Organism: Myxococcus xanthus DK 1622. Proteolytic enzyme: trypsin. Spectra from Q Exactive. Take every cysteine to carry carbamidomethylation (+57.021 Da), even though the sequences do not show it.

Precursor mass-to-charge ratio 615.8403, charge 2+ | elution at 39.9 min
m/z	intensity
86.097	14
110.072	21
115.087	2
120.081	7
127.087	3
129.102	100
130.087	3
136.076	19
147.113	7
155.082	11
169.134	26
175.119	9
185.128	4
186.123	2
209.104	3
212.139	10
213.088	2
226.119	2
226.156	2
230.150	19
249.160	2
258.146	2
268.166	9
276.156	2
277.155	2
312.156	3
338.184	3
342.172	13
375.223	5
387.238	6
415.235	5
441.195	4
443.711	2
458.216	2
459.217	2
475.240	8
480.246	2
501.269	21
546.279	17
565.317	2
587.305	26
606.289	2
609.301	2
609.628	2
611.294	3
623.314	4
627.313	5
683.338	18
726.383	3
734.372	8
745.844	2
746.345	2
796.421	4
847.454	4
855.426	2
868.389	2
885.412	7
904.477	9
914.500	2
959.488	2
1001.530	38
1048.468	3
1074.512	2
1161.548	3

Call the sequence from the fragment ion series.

Taking the precursor at m/z 615.8403 with its charge of 2+, we get a neutral mass of 1229.666 Da.

The y series goes from the C-terminus, and its starting value is water plus a proton (19.018):
y1 147.113: +128.095 = K
y2 276.156: +129.043 = E
y3 375.223: +99.067 = V
y5 587.305: +212.082 = perhaps D + P (order unknown)
y6 734.372: +147.067 = F
y7 847.454: +113.082 = L/I
y8 904.477: +57.023 = G
y9 1001.530: +97.053 = P
Gap from the last y ion to MH+: 229.14 = perhaps K + T (order unknown)

That gives [229.14]PGLF[212.082]VEK; these steps do not settle the rest. L stands for leucine or isoleucine, which have the same mass.

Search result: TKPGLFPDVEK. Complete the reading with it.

229.14: TK, 229.143 by calculation
212.082: PD, 212.080 by calculation
Its calculated mass is 1229.666 Da, and the precursor gives 1229.666.

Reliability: firm
Fragment ions: 147.11 = y1 | 276.16 = y2 | 375.22 = y3 | 587.31 = y5 | 734.37 = y6 | 847.45 = y7 | 904.48 = y8 | 1001.53 = y9 | 501.27 = y9^2 | 565.32 = y10^2 | 230.15 = b2 | 249.16 = b5^2 | 129.10 = y1-18 | 130.09 = y1-17 | 258.15 = y2-18 | 212.14 = b2-18 | 268.17 = internal-PGL | 312.16 = internal-PDV | 415.24 = internal-PGLF | 441.20 = internal-PDVE | 627.31 = internal-PGLFPD | 86.10 = imm. L/I | 120.08 = imm. F